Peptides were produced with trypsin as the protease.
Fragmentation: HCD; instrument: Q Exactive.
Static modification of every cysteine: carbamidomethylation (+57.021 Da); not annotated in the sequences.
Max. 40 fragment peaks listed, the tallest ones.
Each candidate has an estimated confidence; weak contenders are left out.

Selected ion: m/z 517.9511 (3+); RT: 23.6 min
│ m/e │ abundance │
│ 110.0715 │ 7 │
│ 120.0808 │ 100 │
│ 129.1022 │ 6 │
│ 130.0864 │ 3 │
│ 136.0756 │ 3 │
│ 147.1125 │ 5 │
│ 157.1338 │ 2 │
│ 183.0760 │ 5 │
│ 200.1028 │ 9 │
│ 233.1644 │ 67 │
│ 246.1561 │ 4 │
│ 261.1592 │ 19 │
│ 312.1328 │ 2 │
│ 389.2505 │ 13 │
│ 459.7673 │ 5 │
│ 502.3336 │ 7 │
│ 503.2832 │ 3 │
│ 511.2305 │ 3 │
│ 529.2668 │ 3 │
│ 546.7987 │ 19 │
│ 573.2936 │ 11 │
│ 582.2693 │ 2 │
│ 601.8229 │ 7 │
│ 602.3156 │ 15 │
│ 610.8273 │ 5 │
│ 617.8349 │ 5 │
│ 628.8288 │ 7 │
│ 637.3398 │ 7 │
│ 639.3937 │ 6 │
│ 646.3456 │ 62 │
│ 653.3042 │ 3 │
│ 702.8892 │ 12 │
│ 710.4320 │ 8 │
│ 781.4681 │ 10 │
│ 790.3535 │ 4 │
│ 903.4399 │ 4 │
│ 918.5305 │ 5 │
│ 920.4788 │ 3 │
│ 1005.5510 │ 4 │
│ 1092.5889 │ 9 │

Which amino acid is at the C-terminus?
The residue is lysine (K).

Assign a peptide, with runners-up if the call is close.
FLAQSSHAAHLK[GG]K
Estimated probability: 99%

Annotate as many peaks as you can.
110.0715 [immonium H]; 120.0808 [immonium F]; 129.1022 [y1-H2O]; 130.0864 [y1-NH3]; 147.1125 [y1]; 200.1028 [int. AQ]; 233.1644 [a2]; 261.1592 [b2]; 312.1328 [int. SSH]; 389.2505 [y2]; 459.7673 [y7^2]; 502.3336 [y3]; 503.2832 [y8^2]; 546.7987 [y9^2]; 573.2936 [b11-H2O^2]; 601.8229 [y10-H2O^2]; 602.3156 [y10-NH3^2]; 610.8273 [y10^2]; 637.3398 [y11-H2O^2]; 639.3937 [y4]; 646.3456 [y11^2]; 702.8892 [y12^2]; 710.4320 [y5]; 781.4681 [y6]; 918.5305 [y7]; 1005.5510 [y8]; 1092.5889 [y9]

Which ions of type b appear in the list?
b2.